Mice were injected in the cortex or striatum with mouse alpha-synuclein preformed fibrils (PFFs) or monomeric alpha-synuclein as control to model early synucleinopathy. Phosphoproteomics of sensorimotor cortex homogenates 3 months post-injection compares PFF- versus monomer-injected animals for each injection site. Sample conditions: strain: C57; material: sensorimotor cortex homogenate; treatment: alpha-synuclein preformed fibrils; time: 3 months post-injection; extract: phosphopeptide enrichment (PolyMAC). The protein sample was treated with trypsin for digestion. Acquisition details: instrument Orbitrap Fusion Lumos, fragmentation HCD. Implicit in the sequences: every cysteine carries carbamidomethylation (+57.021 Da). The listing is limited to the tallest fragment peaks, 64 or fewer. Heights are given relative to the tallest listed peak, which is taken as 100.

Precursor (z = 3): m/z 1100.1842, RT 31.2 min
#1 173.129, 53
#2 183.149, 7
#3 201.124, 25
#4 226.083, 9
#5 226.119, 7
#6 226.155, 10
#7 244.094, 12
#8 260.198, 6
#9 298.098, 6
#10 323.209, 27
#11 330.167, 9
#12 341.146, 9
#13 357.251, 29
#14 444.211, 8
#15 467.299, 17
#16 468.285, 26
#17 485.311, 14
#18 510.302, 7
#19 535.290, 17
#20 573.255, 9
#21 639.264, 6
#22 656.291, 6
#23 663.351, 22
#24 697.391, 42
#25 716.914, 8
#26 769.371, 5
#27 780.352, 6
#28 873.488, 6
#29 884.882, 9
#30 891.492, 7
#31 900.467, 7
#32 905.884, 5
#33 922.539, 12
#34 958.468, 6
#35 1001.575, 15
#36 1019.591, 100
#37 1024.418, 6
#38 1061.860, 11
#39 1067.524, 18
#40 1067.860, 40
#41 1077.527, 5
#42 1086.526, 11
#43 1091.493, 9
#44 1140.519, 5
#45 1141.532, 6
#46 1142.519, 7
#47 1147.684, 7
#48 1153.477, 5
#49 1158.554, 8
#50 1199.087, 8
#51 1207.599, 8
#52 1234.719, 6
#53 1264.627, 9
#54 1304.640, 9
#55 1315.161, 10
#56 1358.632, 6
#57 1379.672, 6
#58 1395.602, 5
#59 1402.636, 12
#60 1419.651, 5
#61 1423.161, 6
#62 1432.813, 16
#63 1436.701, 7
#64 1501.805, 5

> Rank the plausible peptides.
SLENETLNKEEDCHS(+79.97)PTSKPPKPDQPLK
Match confidence: 0.99

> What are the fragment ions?
173.129 is a2; 201.124 is b2; 226.083 is internal-EN-H2O; 226.119 is internal-QP; 226.155 is internal-KP; 244.094 is internal-EN; 260.198 is y2; 298.098 is internal-CH; 323.209 is internal-KPP; 330.167 is b3; 341.146 is internal-PDQ; 357.251 is y3; 444.211 is b4; 467.299 is y4-H2O; 468.285 is y4-NH3; 485.311 is y4; 510.302 is y9++; 535.290 is internal-PPKPD; 573.255 is b5; 656.291 is b6-H2O; 663.351 is internal-PPKPDQ; 697.391 is y6; 716.914 is y13++; 769.371 is b7-H2O; 884.882 is b15-H3PO4++; 922.539 is y8; 1001.575 is y9-H2O; 1019.591 is y9; 1067.524 is p-H3PO4+++; 1067.860 is p-H3PO4+++ M+1; 1086.526 is y19-H3PO4++; 1091.493 is b19-H3PO4++; 1141.532 is b10-NH3; 1147.684 is y10; 1207.599 is y21-H3PO4++; 1234.719 is y11; 1358.632 is b24-H3PO4++; 1402.636 is b12; 1419.651 is y24-NH3++; 1432.813 is y13

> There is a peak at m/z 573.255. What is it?
The signal at m/z 573.255 is annotated b5: the first 5 residues (SLENE), charge 1+.